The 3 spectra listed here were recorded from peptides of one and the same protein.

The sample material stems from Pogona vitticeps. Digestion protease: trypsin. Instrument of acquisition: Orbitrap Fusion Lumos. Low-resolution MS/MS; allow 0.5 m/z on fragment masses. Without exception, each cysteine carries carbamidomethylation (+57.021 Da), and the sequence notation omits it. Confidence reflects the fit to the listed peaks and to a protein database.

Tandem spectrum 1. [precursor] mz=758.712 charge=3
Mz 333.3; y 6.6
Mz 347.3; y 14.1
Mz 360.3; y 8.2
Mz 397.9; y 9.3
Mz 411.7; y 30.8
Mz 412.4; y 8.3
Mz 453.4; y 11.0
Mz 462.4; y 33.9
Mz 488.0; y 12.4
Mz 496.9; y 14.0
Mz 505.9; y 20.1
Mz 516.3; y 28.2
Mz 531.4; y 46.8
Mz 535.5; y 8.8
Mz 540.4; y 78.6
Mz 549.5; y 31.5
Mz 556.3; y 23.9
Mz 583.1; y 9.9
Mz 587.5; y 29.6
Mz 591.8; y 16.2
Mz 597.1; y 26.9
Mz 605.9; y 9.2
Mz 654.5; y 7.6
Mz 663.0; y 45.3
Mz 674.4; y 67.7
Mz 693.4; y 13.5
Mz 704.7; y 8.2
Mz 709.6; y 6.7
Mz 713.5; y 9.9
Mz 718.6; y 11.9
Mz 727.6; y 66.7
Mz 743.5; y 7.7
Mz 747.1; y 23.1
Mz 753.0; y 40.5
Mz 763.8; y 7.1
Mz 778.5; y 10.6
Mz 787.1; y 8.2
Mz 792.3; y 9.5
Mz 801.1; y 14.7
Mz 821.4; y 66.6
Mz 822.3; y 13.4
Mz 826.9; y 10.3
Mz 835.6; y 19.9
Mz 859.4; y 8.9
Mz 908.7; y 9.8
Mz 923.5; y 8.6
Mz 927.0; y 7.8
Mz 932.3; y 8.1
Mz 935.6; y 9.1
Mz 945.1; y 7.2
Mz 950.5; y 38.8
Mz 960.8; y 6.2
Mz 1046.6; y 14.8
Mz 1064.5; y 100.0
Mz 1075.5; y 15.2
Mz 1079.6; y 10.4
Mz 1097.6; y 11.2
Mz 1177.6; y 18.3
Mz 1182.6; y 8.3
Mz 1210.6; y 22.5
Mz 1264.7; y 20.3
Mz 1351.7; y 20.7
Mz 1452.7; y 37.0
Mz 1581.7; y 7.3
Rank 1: RLTGQHETSSINEFSAGVANR
Conf.: 0.99
Next best: none found
Annotation:
- y10, 1064.5
- b10-H2O²⁺, 540.4
- y7, 674.4
- b13²⁺, 727.6
- y8, 821.4
- b12²⁺, 663.0
- precursor-H2O³⁺, 753.0
- y9, 950.5
- y14, 1452.7
- b8²⁺, 462.4
- b10²⁺, 549.5
- b7²⁺ or y8²⁺, 411.7
- y6, 587.5
- y5, 516.3
- b5, 556.3
- b11, 1210.6
- y13, 1351.7
- y12, 1264.7
- b9²⁺, 505.9
- b15-H2O²⁺, 835.6
- y11, 1177.6
- b14²⁺, 801.1
- b6²⁺, 347.3
- b6, 693.4
- y8 13C, 822.3
- b13-H2O²⁺ or y14-NH3²⁺, 718.6
- b10, 1097.6
- b17²⁺, 908.7
- b11²⁺, 605.9
- b8, 923.5
- y3, 360.3
- y15, 1581.7

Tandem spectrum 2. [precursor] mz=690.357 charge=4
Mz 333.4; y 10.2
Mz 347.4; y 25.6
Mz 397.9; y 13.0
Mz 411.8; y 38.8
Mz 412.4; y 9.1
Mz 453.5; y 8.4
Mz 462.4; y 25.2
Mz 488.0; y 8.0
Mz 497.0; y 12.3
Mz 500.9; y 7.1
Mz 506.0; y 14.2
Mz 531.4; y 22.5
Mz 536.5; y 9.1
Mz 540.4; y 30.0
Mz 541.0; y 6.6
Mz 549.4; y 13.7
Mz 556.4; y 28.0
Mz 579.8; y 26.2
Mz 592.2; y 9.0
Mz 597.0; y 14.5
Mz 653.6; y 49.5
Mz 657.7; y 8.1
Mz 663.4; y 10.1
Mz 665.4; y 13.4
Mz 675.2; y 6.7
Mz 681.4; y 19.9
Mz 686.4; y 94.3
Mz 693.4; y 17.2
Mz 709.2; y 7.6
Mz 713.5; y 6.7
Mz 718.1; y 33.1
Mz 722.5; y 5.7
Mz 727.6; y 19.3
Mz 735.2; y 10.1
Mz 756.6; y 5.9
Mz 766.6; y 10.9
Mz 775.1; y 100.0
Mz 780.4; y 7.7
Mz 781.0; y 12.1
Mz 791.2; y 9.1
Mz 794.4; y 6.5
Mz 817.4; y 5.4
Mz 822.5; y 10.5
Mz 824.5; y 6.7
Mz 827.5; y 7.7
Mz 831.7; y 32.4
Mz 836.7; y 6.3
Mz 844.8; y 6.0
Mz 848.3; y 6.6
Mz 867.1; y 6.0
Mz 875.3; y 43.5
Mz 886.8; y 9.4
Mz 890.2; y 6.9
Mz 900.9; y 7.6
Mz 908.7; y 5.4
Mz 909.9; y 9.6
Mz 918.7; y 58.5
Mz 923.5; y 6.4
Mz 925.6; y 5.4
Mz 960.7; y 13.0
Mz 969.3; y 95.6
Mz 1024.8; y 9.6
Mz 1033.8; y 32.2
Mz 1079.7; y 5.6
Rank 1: RLTGQHETSSINEFSAGVANRGASIR
Conf.: 0.99
Next best: none found
Annotation:
- y15²⁺, 775.1
- y19²⁺, 969.3
- y18²⁺, 918.7
- y13²⁺, 653.6
- y17²⁺, 875.3
- b7²⁺, 411.8
- y14²⁺, 718.1
- y16²⁺, 831.7
- y20²⁺, 1033.8
- b5, 556.4
- y12²⁺, 579.8
- b6²⁺, 347.4
- b8²⁺, 462.4
- b13²⁺, 727.6
- b6, 693.4
- b9²⁺, 506.0
- b10²⁺, 549.4
- a6, 665.4
- b7, 822.5
- y21³⁺, 735.2
- y11²⁺, 536.5
- y8-NH3, 827.5
- y10²⁺, 500.9
- b8, 923.5
- b17²⁺, 908.7
- y9-H2O, 925.6

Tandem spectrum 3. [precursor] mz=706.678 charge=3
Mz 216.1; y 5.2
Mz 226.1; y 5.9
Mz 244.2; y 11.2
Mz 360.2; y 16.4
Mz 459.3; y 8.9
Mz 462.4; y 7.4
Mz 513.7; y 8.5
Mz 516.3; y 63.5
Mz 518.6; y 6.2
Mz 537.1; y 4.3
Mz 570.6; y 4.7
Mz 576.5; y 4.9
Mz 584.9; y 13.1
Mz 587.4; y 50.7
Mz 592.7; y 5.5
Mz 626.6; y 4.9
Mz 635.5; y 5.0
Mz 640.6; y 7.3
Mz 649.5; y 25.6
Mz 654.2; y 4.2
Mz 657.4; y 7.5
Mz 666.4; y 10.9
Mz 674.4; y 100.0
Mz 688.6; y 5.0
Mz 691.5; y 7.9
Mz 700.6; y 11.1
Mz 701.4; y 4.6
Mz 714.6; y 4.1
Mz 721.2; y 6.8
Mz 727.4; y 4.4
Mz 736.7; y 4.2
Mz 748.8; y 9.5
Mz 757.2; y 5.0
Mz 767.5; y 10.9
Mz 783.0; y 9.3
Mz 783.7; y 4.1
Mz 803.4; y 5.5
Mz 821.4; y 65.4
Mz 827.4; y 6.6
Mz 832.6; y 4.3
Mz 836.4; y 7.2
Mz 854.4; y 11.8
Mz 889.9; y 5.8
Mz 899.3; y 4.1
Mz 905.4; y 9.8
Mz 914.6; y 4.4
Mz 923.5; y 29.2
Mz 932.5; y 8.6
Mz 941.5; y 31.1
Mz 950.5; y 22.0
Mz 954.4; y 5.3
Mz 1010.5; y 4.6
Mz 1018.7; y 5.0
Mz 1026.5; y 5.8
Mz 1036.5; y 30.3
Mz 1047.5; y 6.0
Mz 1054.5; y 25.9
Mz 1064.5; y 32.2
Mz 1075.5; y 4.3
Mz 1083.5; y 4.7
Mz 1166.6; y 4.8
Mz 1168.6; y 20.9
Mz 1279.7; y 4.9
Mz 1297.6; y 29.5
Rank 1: LTGQHETSSINEFSAGVANR
Conf.: 0.99
Next best: none found
Annotation:
- y7, 674.4
- y8, 821.4
- y5, 516.3
- y6, 587.4
- y10, 1064.5
- b9, 941.5
- b10-H2O, 1036.5
- b12, 1297.6
- b9-H2O, 923.5
- b10, 1054.5
- b12²⁺, 649.5
- y9, 950.5
- b11, 1168.6
- y3, 360.2
- b11²⁺, 584.9
- b8, 854.4
- a3, 244.2
- precursor-H2O³⁺, 700.6
- b6, 666.4
- b7, 767.5
- y4, 459.3
- y9-H2O, 932.5
- y7-NH3, 657.4
- b8-H2O, 836.4
- y10-NH3, 1047.5
- y8-H2O, 803.4
- b12-H2O, 1279.7

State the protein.
Glutamine synthetase (LOC110087437, A0A6J0UVP6).

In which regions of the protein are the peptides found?
RLTGQHETSSINEFSAGVANR (299-319), RLTGQHETSSINEFSAGVANRGASIR (299-324), LTGQHETSSINEFSAGVANR (300-319).

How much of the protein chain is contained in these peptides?
Coverage = 26/384 residues = 7%.